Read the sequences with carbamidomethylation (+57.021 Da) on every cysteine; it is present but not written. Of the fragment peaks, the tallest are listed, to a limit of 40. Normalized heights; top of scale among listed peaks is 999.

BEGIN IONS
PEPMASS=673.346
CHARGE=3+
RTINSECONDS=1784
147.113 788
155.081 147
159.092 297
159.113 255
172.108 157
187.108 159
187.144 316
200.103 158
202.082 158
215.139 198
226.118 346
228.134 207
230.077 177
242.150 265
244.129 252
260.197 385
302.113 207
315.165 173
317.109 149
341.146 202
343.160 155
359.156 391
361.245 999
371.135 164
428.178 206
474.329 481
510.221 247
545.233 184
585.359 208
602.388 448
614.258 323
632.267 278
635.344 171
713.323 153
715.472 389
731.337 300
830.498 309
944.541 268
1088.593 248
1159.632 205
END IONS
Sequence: DKDWSVQAGSNDLQITLK (confidence 99%)
Modifications: none; Molecular formula: C87H140N24O31; Intensity explained: 93%; Cleavages seen: 15 of 17; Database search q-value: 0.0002; Order not fixed by the main ion series: D1-K2, G9-S10
Peak labels:
ion	m/z
y1	147.113
imm. W	159.092
internal-SV-CO	159.113
internal-QA-CO	172.108
internal-SV	187.108
internal-IT-CO	187.144
internal-QA	200.103
internal-SN	202.082
internal-IT	215.139
b2-H2O	226.118
internal-VQ	228.134
internal-ND	230.077
internal-LQ	242.150
b2	244.129
y2	260.197
internal-DW	302.113
internal-SVQ	315.165
internal-SND	317.109
b3-H2O	341.146
internal-NDL	343.160
b3	359.156
y3	361.245
y4	474.329
b4	545.233
y5-NH3	585.359
y5	602.388
b5-H2O	614.258
b5	632.267
y12-H2O(2+)	635.344
b6-H2O	713.323
y6	715.472
b6	731.337
y7	830.498
y8	944.541
y10	1088.593
y11	1159.632

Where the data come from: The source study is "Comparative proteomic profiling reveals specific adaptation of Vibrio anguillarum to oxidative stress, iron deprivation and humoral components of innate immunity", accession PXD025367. The sample was taken from Vibrio anguillarum. Peptides were produced with trypsin as the protease. The mass spectrometer used was Q Exactive, with HCD as the fragmentation method.